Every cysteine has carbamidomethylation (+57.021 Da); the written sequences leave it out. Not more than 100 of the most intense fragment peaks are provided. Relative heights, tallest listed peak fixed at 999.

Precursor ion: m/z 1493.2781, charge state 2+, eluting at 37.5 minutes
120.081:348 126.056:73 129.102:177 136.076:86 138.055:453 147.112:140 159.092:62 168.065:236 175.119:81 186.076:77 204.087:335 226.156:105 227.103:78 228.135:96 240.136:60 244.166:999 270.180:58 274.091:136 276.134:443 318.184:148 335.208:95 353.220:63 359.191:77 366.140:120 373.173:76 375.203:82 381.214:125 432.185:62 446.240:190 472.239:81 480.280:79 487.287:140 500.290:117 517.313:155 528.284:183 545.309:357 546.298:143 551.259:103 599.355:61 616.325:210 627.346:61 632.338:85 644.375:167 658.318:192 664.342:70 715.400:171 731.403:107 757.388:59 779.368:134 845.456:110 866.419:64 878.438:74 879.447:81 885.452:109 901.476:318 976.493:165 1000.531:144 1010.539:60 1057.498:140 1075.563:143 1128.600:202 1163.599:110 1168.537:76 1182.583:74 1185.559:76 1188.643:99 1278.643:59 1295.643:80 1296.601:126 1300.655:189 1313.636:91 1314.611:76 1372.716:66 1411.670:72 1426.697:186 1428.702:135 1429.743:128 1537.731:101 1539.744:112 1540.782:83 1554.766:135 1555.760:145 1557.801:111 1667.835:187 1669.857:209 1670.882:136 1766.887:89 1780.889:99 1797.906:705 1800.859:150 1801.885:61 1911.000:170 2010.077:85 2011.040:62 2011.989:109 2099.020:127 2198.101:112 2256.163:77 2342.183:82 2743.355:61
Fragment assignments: 147.112: y1 +K, 244.166: y2 +P, 359.191: y3 +D, 487.287: y4 +K, 616.325: y5 +E, 715.400: y6 +V, 901.476: y7 +W, 1000.531: y8 +V, 1128.600: y9 +Q, 1300.655: y11 +GD, 1428.702: y12 +Q, 1669.857: y14 +LQ, 1797.906: y15 +Q, 1911.000: y16 +L, 2010.077: y17 +V, 2198.101: y19 +GM, 2342.183: y21 +SG, 318.184: b3 +GLF, 446.240: b4 +Q, 545.309: b5 +V, 644.375: b6 +V, 731.403: b7 +S, 845.456: b9 +GG, 976.493: b10 +M, 1075.563: b11 +V, 1188.643: b12 +L, 129.102: y1-18, 226.156: y2-18, 1411.670: y12-17, 1539.744: y13-17, 1780.889: y15-17, 528.284: b5-17, 627.346: b6-17, 517.313: a5, 228.135: int. QV, 276.134: int. FQ, 373.173: int. EKD, 375.203: int. FQV, 472.239: int. VEKD, 120.081: imm F, 159.092: imm W
Possible peptides:
- GLFQVVSGGMVLQLQQGDQVWVEKDPK (confidence 99%)
Formula: C134H213N35O40S
Theoretical neutral mass: 2984.5430 Da
Bond coverage: 22 of 26
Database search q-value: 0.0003
Protein's organism: Homo sapiens
Measured neutral mass: 2984.542 Da
Order not shown by the fragments: G1-F3, L14-Q15, G17-D18

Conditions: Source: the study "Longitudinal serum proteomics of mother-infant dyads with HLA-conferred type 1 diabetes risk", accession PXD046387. The sample material stems from Homo sapiens. Recorded for this sample: material: cord blood serum; clinical group: HLA-conferred type 1 diabetes risk; time: birth. For digestion, trypsin was used. The instrument in this experiment was Q Exactive HF; ions were fragmented by HCD.